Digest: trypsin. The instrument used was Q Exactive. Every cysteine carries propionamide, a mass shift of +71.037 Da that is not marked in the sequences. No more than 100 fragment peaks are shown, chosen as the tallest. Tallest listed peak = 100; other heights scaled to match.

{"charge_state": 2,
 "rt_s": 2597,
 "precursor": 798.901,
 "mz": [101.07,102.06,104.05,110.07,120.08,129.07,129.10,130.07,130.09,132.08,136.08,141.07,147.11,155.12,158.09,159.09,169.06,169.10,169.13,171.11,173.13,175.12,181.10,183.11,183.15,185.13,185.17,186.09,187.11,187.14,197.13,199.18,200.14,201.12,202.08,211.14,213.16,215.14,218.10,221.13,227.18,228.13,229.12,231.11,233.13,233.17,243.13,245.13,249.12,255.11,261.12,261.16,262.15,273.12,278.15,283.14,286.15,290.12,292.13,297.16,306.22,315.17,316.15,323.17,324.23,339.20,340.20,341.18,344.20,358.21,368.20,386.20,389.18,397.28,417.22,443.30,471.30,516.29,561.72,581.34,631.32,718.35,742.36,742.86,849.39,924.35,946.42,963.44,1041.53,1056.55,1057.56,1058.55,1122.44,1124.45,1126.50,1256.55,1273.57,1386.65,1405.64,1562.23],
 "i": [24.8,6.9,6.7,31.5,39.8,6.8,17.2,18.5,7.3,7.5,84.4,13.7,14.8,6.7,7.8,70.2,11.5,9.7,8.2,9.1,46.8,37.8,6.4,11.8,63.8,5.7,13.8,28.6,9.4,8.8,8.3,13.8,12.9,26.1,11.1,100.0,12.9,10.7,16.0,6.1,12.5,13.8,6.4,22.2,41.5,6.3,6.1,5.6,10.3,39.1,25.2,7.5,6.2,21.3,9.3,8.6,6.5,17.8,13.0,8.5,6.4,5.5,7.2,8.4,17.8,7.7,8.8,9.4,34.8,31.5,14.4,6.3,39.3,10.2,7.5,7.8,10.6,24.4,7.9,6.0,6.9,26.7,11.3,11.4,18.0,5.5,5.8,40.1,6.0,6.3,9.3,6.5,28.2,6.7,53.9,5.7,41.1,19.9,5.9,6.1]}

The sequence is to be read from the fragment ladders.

With a charge of 2+, the precursor at m/z 798.901 amounts to 1595.787 Da as a neutral molecule.

y ladder (C-terminus first), start = water + proton (19.018):
y1 175.12: +156.10 = R
y3 417.22: +242.10 = a gap, perhaps N + Q
y4 516.29: +99.07 = V
y5 631.32: +115.03 = D
y6 718.35: +87.03 = S
y7 849.39: +131.04 = M
y8 963.44: +114.05 = N
y9 1126.50: +163.06 = Y
y10 1273.57: +147.07 = F
y11 1386.65: +113.08 = L/I
MH+ minus the last y ion: 210.14 = a gap, perhaps L/I + P

b series | from N-terminus | start H+ (1.007):
b2 211.14: +210.13 = a gap, perhaps L/I + P
b3 324.23: +113.09 = L/I
b4 471.30: +147.07 = F

The steps fix [210.13]LFYNMSDV[242.10]R, where a mass stands for residues that they leave open. L stands for leucine or isoleucine, which have the same mass.

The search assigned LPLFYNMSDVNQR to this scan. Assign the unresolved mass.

LP weighs 210.137, for the gap of 210.13.
NQ weighs 242.102, for the gap of 242.10.
The whole peptide comes to 1595.777 Da, against 1595.787 measured.

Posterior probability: 99%
Matched peaks: 211.14 b2+; 136.08 Y immonium; 183.15 a2+; 1126.50 y9+; 1273.57 y10+; 963.44 y8+; 120.08 F immonium; 175.12 y1+; 358.21 int PLF; 718.35 y6+; 101.07 Q immonium; 516.29 y4+; 1386.65 y11+; 849.39 y7+; 324.23 b3+; 742.86 y12++ 13C; 742.36 y12++; 471.30 b4+; 443.30 a4+; 158.09 y1-NH3+; 417.22 y3+; 631.32 y5+; 104.05 M immonium; 286.15 y2-NH3+; 306.22 b3-H2O+; 1405.64 b12-NH3+; 946.42 y8-NH3+